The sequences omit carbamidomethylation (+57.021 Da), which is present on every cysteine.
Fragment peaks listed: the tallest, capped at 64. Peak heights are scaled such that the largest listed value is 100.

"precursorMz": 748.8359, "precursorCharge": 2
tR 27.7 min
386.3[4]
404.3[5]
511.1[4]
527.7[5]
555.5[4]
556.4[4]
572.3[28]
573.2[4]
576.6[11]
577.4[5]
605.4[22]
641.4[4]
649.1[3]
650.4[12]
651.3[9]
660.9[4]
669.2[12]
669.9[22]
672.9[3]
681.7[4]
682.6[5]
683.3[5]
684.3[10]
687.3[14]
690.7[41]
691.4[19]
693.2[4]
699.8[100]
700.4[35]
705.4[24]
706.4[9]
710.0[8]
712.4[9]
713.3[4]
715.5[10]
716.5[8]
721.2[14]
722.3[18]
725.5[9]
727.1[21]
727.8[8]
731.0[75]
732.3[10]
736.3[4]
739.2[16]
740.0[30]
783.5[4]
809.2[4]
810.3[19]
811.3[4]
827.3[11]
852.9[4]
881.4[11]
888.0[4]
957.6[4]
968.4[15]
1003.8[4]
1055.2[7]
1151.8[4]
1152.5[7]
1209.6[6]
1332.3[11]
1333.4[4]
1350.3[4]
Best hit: ASEGPSSAAS[Phospho]PAGTVK - confident
Formula: C58H98N17O27P
Share of listed intensity explained: 48%
Backbone bonds with an ion: 9 of 15
From protein: Nucleolar pre-ribosomal-associated protein 1 (Urb1, Q571H0)
Species: Mus musculus
Measured neutral mass: 1495.657 Da
Order not shown by the fragments: A1-S2, P5-S6, P11-A12, G13-K16
Identified fragments:
404.3 → y4+
572.3 → y6+
739.2 → y7+
810.3 → y8+
881.4 → y9+
968.4 → y10+
1152.5 → y12+
1209.6 → y13+
605.4 → y13++
669.9 → y14++
687.3 → b8+
641.4 → y7-H3PO4+
721.2 → y7-H2O+
722.3 → y7-NH3+
712.4 → y8-H3PO4+
783.5 → y9-H3PO4+
527.7 → y12-H3PO4++
556.4 → y13-H3PO4++
511.1 → b6-H2O+
669.2 → b8-H2O+
827.3 → b10-H3PO4+
699.8 → p-H3PO4++
740.0 → p-H2O++
573.2 → y6+ 13C
811.3 → y8+ 13C

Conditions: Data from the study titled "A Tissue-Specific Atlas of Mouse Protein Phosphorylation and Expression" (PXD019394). The sample material stems from Mus musculus. The sample: run type: fraction series; material: testis; extract: phosphopeptides, SCX-IMAC enrichment; fraction: 4. Digested with trypsin. The measurements used LTQ Orbitrap as the mass spectrometer and CID for fragmentation. Fragment m/z values are accurate only to about 0.5.